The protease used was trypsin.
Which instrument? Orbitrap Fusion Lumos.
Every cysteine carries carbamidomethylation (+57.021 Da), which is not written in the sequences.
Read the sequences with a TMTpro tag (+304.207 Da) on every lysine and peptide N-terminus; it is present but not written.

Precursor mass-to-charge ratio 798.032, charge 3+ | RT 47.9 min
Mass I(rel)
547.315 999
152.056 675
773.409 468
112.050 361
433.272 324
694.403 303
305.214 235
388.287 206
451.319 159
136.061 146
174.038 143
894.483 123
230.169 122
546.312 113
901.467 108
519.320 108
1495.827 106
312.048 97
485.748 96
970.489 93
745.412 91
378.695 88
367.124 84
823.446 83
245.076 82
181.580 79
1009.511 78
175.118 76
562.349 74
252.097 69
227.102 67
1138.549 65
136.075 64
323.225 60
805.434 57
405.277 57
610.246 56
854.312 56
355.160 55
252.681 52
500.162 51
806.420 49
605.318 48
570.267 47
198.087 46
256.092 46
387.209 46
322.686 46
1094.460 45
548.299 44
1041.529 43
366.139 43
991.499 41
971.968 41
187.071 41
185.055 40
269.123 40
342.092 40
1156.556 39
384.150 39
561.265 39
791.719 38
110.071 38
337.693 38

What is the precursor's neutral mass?
2391.074 Da, from (m/z − 1.00728) × 3.

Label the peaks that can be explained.
694.403,y3
823.446,y4
894.483,y5
1009.511,y6
1138.549,y7
433.272,b1
547.315,b2
773.409,b4
901.467,b5
245.076,y2-NH3
805.434,y4-H2O
806.420,y4-NH3
991.499,y6-H2O
561.265,y7-NH3++
970.489,b6-H3PO4
1041.529,b7-H3PO4
1156.556,b8-H3PO4
405.277,a1
519.320,a2
745.412,a4
187.071,internal AD
227.102,internal PE
355.160,internal PEQ
562.349,internal EK
305.214,whole tag

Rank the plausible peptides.
QNPEQS[Phospho]ADEDAEKNE
Assignment confidence: 99%
Close rivals: none

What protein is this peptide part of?
Eukaryotic translation initiation factor 3 subunit C (Eif3c, Q8R1B4), residues 161 to 175.

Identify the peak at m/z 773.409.
m/z 773.409 is labelled b4, which refers to the first 4 residues (QNPE), charge 1+.